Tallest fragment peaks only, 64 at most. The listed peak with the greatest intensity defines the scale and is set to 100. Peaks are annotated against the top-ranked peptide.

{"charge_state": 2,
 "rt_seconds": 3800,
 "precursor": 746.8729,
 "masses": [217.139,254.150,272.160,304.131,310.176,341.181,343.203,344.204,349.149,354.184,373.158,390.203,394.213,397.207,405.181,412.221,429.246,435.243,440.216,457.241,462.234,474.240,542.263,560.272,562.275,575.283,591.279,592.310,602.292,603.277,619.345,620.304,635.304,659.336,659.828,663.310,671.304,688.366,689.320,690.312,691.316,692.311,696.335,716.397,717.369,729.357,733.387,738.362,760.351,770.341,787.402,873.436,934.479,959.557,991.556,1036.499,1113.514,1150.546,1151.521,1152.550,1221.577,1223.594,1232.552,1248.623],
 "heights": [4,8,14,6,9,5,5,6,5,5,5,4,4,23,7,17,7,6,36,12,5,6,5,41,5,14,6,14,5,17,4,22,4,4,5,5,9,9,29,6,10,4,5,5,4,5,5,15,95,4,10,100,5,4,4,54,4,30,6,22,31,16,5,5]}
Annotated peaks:
b3-H2O+ 254.150
b3+ 272.160
y2+ 310.176
int. ANY 349.149
y3+ 397.207
a5+ 429.246
b5-NH3+ 440.216
b5+ 457.241
int. LANY 462.234
y4-H2O+ 542.263
y4+ 560.272
a6+ 592.310
b6-H2O+ 602.292
b6-NH3+ 603.277
b6+ 620.304
y5-H2O+ 671.304
y5+ 689.320
b7+ 733.387
precursor-NH3++ 738.362
y6+ 760.351
b8-NH3+ 787.402
y7+ 873.436
y8+ 1036.499
y9+ 1150.546
y10+ 1221.577
Leading candidate: TGLANYLAEYSYK - near certain, 99%
PTMs: none
Molecular formula: C69H101N15O22
Mass error: +4.5 ppm
Matched intensity: 71%
Backbone bonds with an ion: 9 of 12
Order not fixed by the main ion series: T1-L3, Y12-K13

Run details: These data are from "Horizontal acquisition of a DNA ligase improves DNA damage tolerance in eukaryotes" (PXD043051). The specimen is from Adineta vaga. Recorded for this sample: material: whole animal soluble protein extract. The protein sample was treated with trypsin for digestion. The data come from timsTOF Pro.